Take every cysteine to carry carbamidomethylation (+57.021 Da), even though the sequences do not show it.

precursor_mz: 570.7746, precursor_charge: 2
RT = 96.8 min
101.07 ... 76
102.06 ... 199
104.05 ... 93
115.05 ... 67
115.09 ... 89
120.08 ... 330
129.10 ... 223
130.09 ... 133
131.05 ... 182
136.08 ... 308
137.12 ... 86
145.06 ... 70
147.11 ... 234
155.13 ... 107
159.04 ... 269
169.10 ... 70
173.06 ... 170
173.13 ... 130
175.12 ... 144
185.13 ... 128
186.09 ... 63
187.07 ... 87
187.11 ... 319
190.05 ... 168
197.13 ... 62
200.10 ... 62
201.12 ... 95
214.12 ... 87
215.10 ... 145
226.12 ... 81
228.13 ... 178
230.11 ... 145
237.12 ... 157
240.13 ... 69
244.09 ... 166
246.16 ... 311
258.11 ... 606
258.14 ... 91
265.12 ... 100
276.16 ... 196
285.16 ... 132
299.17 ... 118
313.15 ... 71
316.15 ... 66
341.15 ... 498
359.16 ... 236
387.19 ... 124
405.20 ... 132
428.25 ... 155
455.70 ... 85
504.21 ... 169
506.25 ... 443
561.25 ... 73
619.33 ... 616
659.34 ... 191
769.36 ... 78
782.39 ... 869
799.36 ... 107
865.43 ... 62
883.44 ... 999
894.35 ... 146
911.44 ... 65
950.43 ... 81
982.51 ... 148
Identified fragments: 147.11 = y(1), 276.16 = y(2), 405.20 = y(3), 506.25 = y(4), 619.33 = y(5), 782.39 = y(6), 883.44 = y(7), 982.51 = y(8), 159.04 = b(1), 258.11 = b(2), 359.16 = b(3), 129.10 = y(1)-H2O, 130.09 = y(1)-NH3, 258.14 = y(2)-H2O, 387.19 = y(3)-H2O, 865.43 = y(7)-H2O, 341.15 = b(3)-H2O, 504.21 = b(4)-H2O, 131.05 = a(1), 230.11 = a(2), 173.13 = int(VT-CO), 201.12 = int(VT), 237.12 = int(TY-CO), 265.12 = int(TY), 102.06 = imm E, 136.08 = imm Y
Assignment: (carb)-DVTYLTEEK (99%)
Modified residues: carbamylation on the N-terminus; Molecular formula: C49H77N11O20; Monoisotopic mass: 1139.5346 Da; Error: +0.0 ppm; Explained intensity: 62%; Protein's organism: Homo sapiens; Measured neutral mass: 1139.535 Da; Residues the ladder does not order: none

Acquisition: The sample is from Homo sapiens. Experimental condition: material: cells; strain: 143B.TK- and its rho0 derivative (mixed); method: SILAC labelling, Q Exactive; silac mix: rho0 cells versus parental 143B.TK- cells. The peptides result from digestion with trypsin. The technique used to fragment the peptides was HCD.